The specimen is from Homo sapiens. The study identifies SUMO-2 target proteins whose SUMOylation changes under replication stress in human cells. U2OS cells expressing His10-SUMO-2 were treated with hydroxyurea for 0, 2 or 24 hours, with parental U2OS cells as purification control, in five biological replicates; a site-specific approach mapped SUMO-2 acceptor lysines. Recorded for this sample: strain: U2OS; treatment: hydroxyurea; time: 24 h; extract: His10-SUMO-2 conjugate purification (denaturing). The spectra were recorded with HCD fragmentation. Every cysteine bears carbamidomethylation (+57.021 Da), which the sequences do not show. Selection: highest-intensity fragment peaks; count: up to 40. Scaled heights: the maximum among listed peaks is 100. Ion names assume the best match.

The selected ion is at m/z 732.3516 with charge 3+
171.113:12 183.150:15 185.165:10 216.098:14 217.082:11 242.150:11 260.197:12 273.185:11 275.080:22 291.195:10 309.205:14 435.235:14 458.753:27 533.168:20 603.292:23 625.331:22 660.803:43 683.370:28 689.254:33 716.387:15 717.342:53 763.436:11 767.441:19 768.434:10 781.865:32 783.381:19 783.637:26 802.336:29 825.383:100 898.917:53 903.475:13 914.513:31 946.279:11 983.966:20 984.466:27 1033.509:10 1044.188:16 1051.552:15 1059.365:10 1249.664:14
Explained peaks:
ion	m/z
y9++	603.29
y10++	660.80
y5	716.39
y11++	717.34
y12++	781.87
y13++	825.38
y14++	898.92
y16++	983.97
y16++ iso1	984.47
y17++	1033.51
Sequence: EVGLFSELDCSLEHEFRK (firm)
Chemical formula: C96H147N25O32S
Theoretical neutral mass: 2194.0365 Da
Precursor mass error: -1.6 ppm
From protein: Cyclic AMP-responsive element-binding protein 5 (CREB5, Q02930)
Precursor neutral mass: 2194.033 Da
Residues the ladder does not order: G3-L4, C10-E13, H14-K18